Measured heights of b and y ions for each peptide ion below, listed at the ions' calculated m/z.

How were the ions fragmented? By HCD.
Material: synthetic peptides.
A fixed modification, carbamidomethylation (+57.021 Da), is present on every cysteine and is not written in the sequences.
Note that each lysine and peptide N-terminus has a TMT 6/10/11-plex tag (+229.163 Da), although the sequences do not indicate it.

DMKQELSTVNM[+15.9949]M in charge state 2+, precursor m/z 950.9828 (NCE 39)
(150.058,51) [y1] / (297.094,190) [y2] / (345.197,518) [b1] / (411.137,101) [y3] / (476.238,164) [b2]
(602.344,809) [b6²⁺] / (645.860,999) [b7²⁺] / (696.384,620) [b8²⁺] / (745.918,215) [b9²⁺] / (802.940,341) [b10²⁺]
(833.496,164) [b3] / (961.554,139) [b4] / (1090.597,303) [b5] / (1203.681,114) [b6] / (1290.713,114) [b7]
(1391.760,38) [b8]

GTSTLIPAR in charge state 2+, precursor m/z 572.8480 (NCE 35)
(175.119,999) [y1] / (246.156,30) [y2] / (287.192,110) [b1] / (343.209,370) [y3] / (388.239,80) [b2]
(456.293,60) [y4] / (475.271,60) [b3] / (569.377,40) [y5] / (576.319,320) [b4] / (670.425,30) [y6]
(689.403,549) [b5] / (757.457,60) [y7] / (802.487,350) [b6] / (858.504,30) [y8] / (899.540,10) [b7]
(970.577,70) [b8]

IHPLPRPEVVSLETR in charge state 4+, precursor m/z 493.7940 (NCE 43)
(175.119,260) [y1] / (240.660,110) [b2²⁺] / (276.167,659) [y2] / (289.187,50) [b3²⁺] / (343.254,999) [b1]
(390.571,40) [b8³⁺] / (405.209,150) [y3] / (472.306,50) [b6²⁺] / (480.313,929) [b2] / (515.282,10) [y9²⁺]
(518.293,110) [y4] / (520.832,10) [b7²⁺] / (577.366,20) [b3] / (585.353,390) [b8²⁺] / (593.333,40) [y10²⁺]
(605.325,350) [y5] / (634.887,70) [b9²⁺] / (641.859,430) [y11²⁺] / (684.422,20) [b10²⁺] / (698.401,90) [y12²⁺]
(704.394,100) [y6] / (746.928,80) [y13²⁺] / (803.462,60) [y7] / (932.505,30) [y8] / (1029.557,270) [y9]

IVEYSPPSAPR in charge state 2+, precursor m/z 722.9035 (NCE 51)
(175.119,450) [y1] / (272.172,310) [y2] / (343.209,100) [y3] / (343.254,939) [b1] / (430.241,40) [y4]
(442.323,539) [b2] / (527.294,80) [y5] / (571.365,999) [b3] / (624.346,200) [y6] / (711.378,40) [y7]
(734.429,260) [b4] / (821.461,140) [b5] / (874.442,50) [y8] / (1003.484,10) [y9] / (1102.553,20) [y10]

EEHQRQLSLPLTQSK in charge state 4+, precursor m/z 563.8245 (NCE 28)
(232.158,20) [y2²⁺] / (296.187,40) [y3²⁺] / (346.711,70) [y4²⁺] / (376.276,210) [y1] / (413.221,40) [b8³⁺]
(450.916,120) [b9³⁺] / (451.779,50) [y6²⁺] / (463.308,579) [y2] / (483.267,120) [b10³⁺] / (488.255,10) [b2]
(520.961,40) [b11³⁺] / (554.644,120) [b12³⁺] / (575.812,30) [b7²⁺] / (591.366,300) [y3] / (597.330,20) [b13³⁺]
(619.328,140) [b8²⁺] / (626.341,20) [b14³⁺] / (675.870,999) [b9²⁺] / (692.414,150) [y4] / (724.396,70) [b10²⁺]
(780.938,490) [b11²⁺] / (805.498,10) [y5] / (831.462,100) [b12²⁺]

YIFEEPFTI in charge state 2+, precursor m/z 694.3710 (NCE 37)
(132.102,80) [y1] / (233.150,320) [y2] / (393.234,290) [b1] / (477.271,30) [y4] / (506.318,390) [b2]
(653.386,330) [b3] / (782.429,609) [b4] / (911.471,999) [b5] / (1008.524,90) [b6] / (1155.592,60) [b7]

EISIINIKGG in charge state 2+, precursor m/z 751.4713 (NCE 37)
(359.213,999) [b1] / (472.297,500) [b2] / (490.319,699) [y3] / (559.329,859) [b3] / (572.369,70) [y9²⁺]
(603.403,300) [y4] / (672.413,749) [b4] / (685.445,549) [b8²⁺] / (713.955,190) [b9²⁺] / (717.446,739) [y5]
(785.497,709) [b5] / (830.530,539) [y6] / (899.540,899) [b6] / (943.614,250) [y7] / (1012.624,509) [b7]
(1030.646,689) [y8] / (1143.730,410) [y9]

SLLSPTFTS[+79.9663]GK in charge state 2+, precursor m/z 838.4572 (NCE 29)
(317.202,290) [b1] / (376.276,390) [y1] / (430.286,579) [b2] / (433.297,619) [y2] / (543.370,899) [b3]
(630.402,999) [b4] / (828.503,100) [b6] / (975.571,120) [b7] / (1046.512,120) [y7] / (1076.619,60) [b8]
(1133.544,80) [y8]

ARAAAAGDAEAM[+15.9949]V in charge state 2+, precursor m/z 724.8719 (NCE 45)
(118.086,10) [y1] / (265.122,60) [y2] / (301.207,20) [b1] / (371.232,20) [b6²⁺] / (399.743,20) [b7²⁺]
(457.256,999) [b8²⁺] / (492.775,220) [b9²⁺] / (528.346,20) [b3] / (557.296,380) [b10²⁺] / (592.815,60) [b11²⁺]
(599.383,10) [b4] / (670.420,30) [b5] / (741.457,10) [b6] / (798.478,30) [b7] / (913.505,340) [b8]
(984.542,60) [b9] / (1113.585,70) [b10] / (1184.622,10) [b11]

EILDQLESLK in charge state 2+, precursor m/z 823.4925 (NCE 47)
(359.213,999) [b1] / (376.276,260) [y1] / (472.297,350) [b2] / (489.360,80) [y2] / (576.392,120) [y3]
(585.381,140) [b3] / (700.408,480) [b4] / (705.434,60) [y4] / (818.518,30) [y5] / (828.466,150) [b5]
(941.551,40) [b6] / (946.577,20) [y6] / (1070.593,30) [b7]

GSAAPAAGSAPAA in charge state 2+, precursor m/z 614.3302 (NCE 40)
(161.092,110) [y2] / (258.145,989) [y3] / (329.182,50) [y4] / (445.261,320) [b3] / (516.298,999) [b4]
(613.351,70) [b5] / (615.310,20) [y8] / (684.388,480) [b6] / (755.425,180) [b7] / (812.446,240) [b8]
(899.478,300) [b9] / (970.516,90) [b10]